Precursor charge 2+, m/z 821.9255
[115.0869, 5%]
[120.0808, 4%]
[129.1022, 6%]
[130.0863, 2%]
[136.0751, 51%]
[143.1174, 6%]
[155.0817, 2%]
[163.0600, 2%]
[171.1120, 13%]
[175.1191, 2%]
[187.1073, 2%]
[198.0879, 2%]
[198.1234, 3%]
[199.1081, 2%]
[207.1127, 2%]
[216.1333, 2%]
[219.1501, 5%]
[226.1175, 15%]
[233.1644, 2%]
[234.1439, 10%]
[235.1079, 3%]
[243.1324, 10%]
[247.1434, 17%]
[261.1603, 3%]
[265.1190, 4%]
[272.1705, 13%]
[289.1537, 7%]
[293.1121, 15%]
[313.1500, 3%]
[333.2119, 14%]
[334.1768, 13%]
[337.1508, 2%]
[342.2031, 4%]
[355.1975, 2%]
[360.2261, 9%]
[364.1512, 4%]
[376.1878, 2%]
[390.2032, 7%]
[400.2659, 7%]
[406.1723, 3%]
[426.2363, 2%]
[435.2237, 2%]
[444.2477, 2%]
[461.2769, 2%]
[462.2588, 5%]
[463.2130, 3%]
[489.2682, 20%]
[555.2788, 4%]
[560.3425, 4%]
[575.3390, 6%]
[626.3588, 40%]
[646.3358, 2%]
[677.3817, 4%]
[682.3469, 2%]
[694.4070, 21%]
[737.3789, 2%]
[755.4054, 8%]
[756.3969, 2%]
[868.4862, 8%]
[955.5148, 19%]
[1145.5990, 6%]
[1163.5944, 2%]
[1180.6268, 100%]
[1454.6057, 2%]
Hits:
* VAYEPQSLEPEKPR (firm, 99%)
Modifications: none
Formula: C73H115N19O24
Calculated monoisotopic mass: 1641.8362 Da
Error: +0.1 ppm
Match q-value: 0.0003
Observed mass: 1641.836 Da
Residues the ladder does not order: V1-A2, P5-Q6, P10-E11
Fragment annotation: 136.08 imm(Y); 143.12 a2; 171.11 b2; 175.12 y1; 198.12 internal-PQ-CO; 207.11 internal-AY-CO; 226.12 internal-PQ; 235.11 internal-AY; 243.13 internal-LE; 265.12 internal-YE-CO; 272.17 y2; 293.11 internal-YE; 313.15 internal-PQS; 334.18 b3; 355.20 internal-PEK; 364.15 internal-AYE; 400.27 y3; 426.24 y7-NH3++; 435.22 a4; 463.21 b4; 555.28 internal-PQSLE; 626.36 y5; 646.34 y11-H2O++; 755.41 y6; 868.49 y7; 955.51 y8; 1163.59 y10-NH3; 1180.63 y10

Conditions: The proteins underwent trypsin digestion. For these measurements the instrument was Q Exactive. The software merged each recognised isotope cluster into one peak at charge 1.